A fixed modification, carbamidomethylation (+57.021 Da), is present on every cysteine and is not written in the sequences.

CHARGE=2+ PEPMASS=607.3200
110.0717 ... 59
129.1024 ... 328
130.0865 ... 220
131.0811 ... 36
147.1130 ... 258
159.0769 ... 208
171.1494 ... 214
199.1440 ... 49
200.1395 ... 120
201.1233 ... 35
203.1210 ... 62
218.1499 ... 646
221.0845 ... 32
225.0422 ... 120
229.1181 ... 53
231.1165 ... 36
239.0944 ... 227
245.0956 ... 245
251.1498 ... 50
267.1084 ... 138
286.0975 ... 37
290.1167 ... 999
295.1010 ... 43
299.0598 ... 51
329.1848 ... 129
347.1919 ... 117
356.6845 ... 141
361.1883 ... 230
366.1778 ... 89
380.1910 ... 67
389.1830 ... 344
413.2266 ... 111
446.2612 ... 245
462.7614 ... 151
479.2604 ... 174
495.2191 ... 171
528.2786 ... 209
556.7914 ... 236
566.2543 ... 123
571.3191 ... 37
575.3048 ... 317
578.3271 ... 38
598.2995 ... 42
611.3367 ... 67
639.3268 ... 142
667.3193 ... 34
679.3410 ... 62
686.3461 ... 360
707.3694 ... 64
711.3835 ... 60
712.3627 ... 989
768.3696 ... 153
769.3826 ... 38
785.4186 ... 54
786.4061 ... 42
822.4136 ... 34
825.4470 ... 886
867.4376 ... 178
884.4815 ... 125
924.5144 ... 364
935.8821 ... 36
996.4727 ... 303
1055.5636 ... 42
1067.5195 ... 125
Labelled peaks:
- 147.1130: y1 +K
- 218.1499: y2 +A
- 347.1919: y3 +E
- 446.2612: y4 +V
- 575.3048: y5 +Q[+0.9840]
- 712.3627: y6 +H
- 356.6845: y6(2+)
- 825.4470: y7 +I
- 413.2266: y7(2+)
- 924.5144: y8 +V
- 462.7614: y8(2+)
- 1055.5636: y9 +M
- 528.2786: y9(2+)
- 556.7914: y10(2+) +G
- 159.0769: b2 +TG
- 290.1167: b3 +M
- 389.1830: b4 +V
- 639.3268: b6 +IH
- 768.3696: b7 +Q[+0.9840]
- 867.4376: b8 +V
- 996.4727: b9 +E
- 1067.5195: b10 +A
- 129.1024: y1-18
- 130.0865: y1-17
- 200.1395: y2-18
- 201.1233: y2-17
- 329.1848: y3-18
- 131.0811: a2
- 361.1883: a4
- 611.3367: a6
- 203.1210: internal MV-28
- 229.1181: internal Q[+0.9840]V
- 231.1165: internal MV
- 251.1498: internal IH
- 267.1084: internal HQ[+0.9840]
- 366.1778: internal HQ[+0.9840]V
- 380.1910: internal IHQ[+0.9840]
- 479.2604: internal VIHQ[+0.9840]
- 495.2191: internal HQ[+0.9840]VE
- 110.0717: imm. H
Potential peptides:
1. TGMVIHQ[+0.9840]VEAK: highly likely, 90%
Calculated mass: 1212.6173 Da; Bonds covered: 10 of 10; Order not fixed by the main ion series: none

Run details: organism=Homo sapiens. The proteins had been digested by trypsin. MS2 fragmentation method: HCD.